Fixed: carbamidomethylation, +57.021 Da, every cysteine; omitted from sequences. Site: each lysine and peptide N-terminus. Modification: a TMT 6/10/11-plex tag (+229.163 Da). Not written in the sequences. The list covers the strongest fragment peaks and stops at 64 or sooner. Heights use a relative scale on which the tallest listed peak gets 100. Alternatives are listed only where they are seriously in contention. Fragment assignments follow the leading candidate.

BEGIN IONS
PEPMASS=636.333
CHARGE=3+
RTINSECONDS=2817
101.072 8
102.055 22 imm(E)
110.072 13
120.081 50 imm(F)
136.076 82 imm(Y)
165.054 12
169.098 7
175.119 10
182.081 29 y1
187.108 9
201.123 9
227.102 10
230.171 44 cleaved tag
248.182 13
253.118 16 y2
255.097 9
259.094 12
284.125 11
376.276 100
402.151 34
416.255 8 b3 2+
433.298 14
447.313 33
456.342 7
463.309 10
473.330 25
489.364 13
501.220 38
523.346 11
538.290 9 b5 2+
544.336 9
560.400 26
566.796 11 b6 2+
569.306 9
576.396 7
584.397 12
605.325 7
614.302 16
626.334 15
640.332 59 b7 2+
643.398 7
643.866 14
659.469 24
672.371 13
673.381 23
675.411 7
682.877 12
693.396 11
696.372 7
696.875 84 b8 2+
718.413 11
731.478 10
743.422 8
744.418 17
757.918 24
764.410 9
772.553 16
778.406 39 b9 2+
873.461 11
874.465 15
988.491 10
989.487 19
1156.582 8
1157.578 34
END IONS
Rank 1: EKDEDGFLYVAY
How sure: almost certain, 99%
Not ruled out: none
PTMs: only the fixed ones
Molecular formula: C83[13C]8H133N15[15N]2O27
Intensity explained: 36%
Precursor neutral mass: 1905.977 Da
Residues the ladder does not order: E1-D3, E4-D5

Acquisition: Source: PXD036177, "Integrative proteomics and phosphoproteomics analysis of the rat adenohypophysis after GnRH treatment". The origin of the sample is Rattus norvegicus. Sample details: material: adenohypophysis; multiplexed conditions: negative control and GnRH (gonadorelin) treated. The peptides result from digestion with trypsin. Tandem mass spectra were obtained on Q Exactive HF by means of HCD fragmentation.